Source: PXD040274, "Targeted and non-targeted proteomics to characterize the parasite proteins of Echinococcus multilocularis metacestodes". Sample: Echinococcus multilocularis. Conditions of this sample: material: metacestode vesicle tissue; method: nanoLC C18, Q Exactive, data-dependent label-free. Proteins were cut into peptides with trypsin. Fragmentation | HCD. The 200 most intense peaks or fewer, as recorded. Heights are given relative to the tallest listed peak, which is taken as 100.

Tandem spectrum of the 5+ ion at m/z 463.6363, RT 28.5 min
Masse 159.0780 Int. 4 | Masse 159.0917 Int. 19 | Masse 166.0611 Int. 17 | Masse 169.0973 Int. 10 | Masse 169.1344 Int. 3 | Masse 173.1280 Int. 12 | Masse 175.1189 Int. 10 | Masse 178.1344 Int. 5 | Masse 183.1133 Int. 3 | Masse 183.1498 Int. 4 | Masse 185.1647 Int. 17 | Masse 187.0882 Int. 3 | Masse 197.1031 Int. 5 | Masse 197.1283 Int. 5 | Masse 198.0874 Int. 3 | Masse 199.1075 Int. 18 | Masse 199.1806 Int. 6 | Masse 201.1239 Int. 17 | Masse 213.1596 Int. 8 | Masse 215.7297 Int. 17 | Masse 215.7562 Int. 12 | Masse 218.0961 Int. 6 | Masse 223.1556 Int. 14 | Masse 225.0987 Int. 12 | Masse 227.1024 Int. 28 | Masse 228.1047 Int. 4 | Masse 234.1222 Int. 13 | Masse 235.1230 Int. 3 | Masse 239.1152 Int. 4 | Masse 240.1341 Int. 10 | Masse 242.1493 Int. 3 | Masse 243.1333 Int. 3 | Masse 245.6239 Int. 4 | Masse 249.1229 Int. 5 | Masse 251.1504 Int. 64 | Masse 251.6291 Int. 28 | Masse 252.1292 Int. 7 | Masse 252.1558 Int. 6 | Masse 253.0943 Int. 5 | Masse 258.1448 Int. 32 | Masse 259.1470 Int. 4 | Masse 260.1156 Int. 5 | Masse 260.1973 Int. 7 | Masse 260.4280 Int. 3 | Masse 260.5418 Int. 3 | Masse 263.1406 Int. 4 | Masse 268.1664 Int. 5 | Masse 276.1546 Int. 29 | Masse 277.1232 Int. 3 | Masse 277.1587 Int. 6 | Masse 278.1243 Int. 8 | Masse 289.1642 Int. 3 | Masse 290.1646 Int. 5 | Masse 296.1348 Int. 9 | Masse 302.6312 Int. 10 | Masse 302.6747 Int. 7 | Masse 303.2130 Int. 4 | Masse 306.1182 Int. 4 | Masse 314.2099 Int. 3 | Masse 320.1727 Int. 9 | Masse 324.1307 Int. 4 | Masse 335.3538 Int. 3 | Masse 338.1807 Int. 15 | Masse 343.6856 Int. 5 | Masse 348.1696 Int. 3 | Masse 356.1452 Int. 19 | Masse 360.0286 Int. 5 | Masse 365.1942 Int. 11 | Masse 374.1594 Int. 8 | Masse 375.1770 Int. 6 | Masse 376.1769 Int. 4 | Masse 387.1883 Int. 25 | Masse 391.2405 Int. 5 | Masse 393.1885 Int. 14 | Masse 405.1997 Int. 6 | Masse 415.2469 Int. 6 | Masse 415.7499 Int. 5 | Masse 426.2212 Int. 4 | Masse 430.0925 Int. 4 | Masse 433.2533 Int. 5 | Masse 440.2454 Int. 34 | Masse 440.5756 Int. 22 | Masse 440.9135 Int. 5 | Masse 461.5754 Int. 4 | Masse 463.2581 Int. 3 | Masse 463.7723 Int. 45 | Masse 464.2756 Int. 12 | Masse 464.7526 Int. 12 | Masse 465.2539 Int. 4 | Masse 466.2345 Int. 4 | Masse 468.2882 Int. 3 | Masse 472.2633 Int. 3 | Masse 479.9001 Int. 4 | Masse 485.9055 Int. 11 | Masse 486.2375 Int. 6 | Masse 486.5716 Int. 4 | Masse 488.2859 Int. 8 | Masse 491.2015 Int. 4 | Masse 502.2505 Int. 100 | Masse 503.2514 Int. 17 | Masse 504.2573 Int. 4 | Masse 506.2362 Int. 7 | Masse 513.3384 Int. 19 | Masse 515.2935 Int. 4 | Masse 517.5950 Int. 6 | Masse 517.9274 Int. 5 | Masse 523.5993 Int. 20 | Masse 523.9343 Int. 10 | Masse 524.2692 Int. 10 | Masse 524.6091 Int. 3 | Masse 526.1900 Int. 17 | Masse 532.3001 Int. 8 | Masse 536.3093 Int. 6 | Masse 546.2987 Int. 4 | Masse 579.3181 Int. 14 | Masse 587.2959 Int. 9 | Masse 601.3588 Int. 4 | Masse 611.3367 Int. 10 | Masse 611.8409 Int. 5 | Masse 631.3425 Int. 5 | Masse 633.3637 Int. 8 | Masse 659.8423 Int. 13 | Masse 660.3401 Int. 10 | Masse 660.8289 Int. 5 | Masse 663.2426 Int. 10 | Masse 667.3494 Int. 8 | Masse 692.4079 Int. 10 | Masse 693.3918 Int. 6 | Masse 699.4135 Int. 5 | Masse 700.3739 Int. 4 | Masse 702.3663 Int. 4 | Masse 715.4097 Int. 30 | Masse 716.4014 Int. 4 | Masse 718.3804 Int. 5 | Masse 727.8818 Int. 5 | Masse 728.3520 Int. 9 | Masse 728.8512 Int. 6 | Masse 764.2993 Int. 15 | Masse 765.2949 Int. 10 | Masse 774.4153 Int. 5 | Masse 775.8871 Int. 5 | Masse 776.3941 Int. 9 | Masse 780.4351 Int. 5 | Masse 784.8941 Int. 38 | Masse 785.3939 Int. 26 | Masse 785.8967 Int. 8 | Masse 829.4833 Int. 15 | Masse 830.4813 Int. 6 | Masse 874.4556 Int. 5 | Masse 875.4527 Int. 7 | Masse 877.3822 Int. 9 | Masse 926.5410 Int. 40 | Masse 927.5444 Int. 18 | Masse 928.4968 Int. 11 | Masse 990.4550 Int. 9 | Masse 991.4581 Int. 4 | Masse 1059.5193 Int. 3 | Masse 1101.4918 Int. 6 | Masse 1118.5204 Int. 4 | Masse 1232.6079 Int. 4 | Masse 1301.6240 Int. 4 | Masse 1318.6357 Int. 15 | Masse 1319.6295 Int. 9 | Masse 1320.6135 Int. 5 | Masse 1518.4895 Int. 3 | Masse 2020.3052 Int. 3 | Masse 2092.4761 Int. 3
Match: LHSIQLLTHHDSADMLPEEK
Confidence: 0.90
Mods: none
Molecular formula: C100H160N28O33S
Theoretical neutral mass: 2313.1423 Da
Intensity explained: 33%
Bonds covered: 9 of 19
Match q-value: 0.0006
Source protein: GCS light chain (EmuJ_000887650, A0A068YG87)
Species: Echinococcus multilocularis
Order not fixed by the main ion series: L1-H2, I4-Q5, L7-S12, A13-D14, M15-L16, E19-K20
Ion assignments: y2 = 276.15, y3 = 405.20, y4 = 502.25, y4++ = 251.63, b2 = 251.15, b3 = 338.18, b5 = 579.32, b5++ = 290.16, b6 = 692.41, b12+++ = 461.58, b14++ = 784.89, b14+++ = 523.60, y2-H2O = 258.14, y3-H2O = 387.19, b3-H2O = 320.17, b4-H2O = 433.25, b13-H2O++ = 718.38, b14-H2O++ = 775.89, a2 = 223.16, int(PEE) = 356.15, int(THHD) = 491.20, y4++ isotope = 252.13, b2 isotope = 252.16, y2-H2O isotope = 259.15, y2 isotope = 277.16, y4 isotope = 503.25, y4 2nd isotope = 504.26, b14+++ isotope = 523.93, b14+++ 2nd isotope = 524.27, b14++ isotope = 785.39, b14++ 2nd isotope = 785.90